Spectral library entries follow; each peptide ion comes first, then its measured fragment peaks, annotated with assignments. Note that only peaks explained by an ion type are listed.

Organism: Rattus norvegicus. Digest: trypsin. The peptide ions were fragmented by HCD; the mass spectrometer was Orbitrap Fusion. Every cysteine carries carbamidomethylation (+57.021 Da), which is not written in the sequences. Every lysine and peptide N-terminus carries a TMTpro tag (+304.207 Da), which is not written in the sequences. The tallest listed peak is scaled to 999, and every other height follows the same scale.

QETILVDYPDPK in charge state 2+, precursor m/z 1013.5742
> (136.0756,41) <immonium Y>
> (305.2142,232) <cleaved tag>
> (405.2780,32) <a1>
> (433.2727,159) <b1>
> (451.3197,354) <y1>
> (534.3210,40) <a2>
> (548.3723,999) <y2>
> (562.3152,115) <b2>
> (635.3661,29) <a3>
> (645.3511,39) <b3-H2O>
> (663.3630,152) <b3>
> (663.3969,28) <y3>
> (748.4527,42) <a4>
> (758.4360,36) <b4-H2O>
> (760.4504,108) <y4>
> (776.4468,204) <b4>
> (889.5303,198) <b5>
> (923.5139,73) <y5>
> (988.5975,48) <b6>
> (1038.5388,28) <y6>
> (1103.6265,126) <b7>
> (1104.6273,136) <b7 M+1>
How sure: 0.99

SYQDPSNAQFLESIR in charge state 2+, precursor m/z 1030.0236
> (158.0922,18) <y1-NH3>
> (173.1283,25) <SI-CO internal>
> (175.1188,135) <y1>
> (201.1232,16) <SI internal>
> (271.1761,16) <y2-NH3>
> (288.2026,29) <y2>
> (299.1348,25) <PSN internal>
> (305.2143,83) <cleaved tag>
> (358.2080,21) <y3-NH3>
> (364.2512,64) <a1>
> (370.1720,41) <PSNA internal>
> (375.2349,138) <y3>
> (392.2463,144) <b1>
> (487.2516,20) <y4-NH3>
> (498.2307,34) <PSNAQ internal>
> (504.2778,24) <y4>
> (527.3152,40) <a2>
> (555.3094,66) <b2>
> (617.3601,38) <y5>
> (645.2986,19) <PSNAQF internal>
> (655.3724,26) <a3>
> (683.3680,98) <b3>
> (764.4288,34) <y6>
> (798.3944,473) <b4>
> (963.5258,37) <y8>
> (1021.0199,20) <parent-H2O^2>
> (1021.5092,42) <parent-NH3^2>
> (1060.5370,34) <y9-NH3>
> (1077.5679,21) <y9>
> (1096.5251,31) <b7>
> (1167.5596,28) <b8>
> (1243.6417,41) <y11-H2O>
> (1244.6307,52) <y11-NH3>
> (1261.6521,999) <y11>
> (1295.6160,31) <b9>
> (1358.6635,22) <y12-H2O>
> (1376.6826,40) <y12>
> (1504.7402,22) <y13>
> (1667.8080,21) <y14>
How sure: 0.99

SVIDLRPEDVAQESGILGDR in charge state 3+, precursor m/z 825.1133
> (158.0922,44) <y1-NH3>
> (175.1188,386) <y1>
> (227.1025,32) <PE internal>
> (270.1920,50) <LR internal>
> (273.1187,38) <y2-NH3>
> (305.2142,96) <cleaved tag>
> (330.1401,40) <y3-NH3>
> (342.1291,87) <PED internal>
> (347.1667,37) <y3>
> (350.1903,26) <y7-H2O^2>
> (392.2459,100) <b1>
> (441.1974,30) <PEDV internal>
> (443.2248,40) <y4-NH3>
> (460.2507,55) <y4>
> (491.3140,100) <b2>
> (494.8084,71) <b6^2>
> (604.3986,40) <b3>
> (630.3552,31) <y6>
> (665.3691,77) <b9^2>
> (714.9033,32) <b10^2>
> (717.3871,111) <y7>
> (719.4244,450) <b4>
> (743.3621,26) <y14^2>
> (750.4213,30) <b11^2>
> (814.4494,31) <b12^2>
> (846.4298,37) <y8>
> (869.4478,36) <y16-NH3^2>
> (877.9531,704) <y16^2>
> (878.4541,999) <y16^2 M+1>
> (950.9976,54) <b15^2>
> (951.5004,80) <b15^2 M+1>
> (971.5818,30) <b6-NH3>
> (974.4869,48) <y9>
> (1045.5250,62) <y10>
> (1144.5924,183) <y11>
> (1259.6180,63) <y12>
> (1485.7128,143) <y14>
How sure: 0.99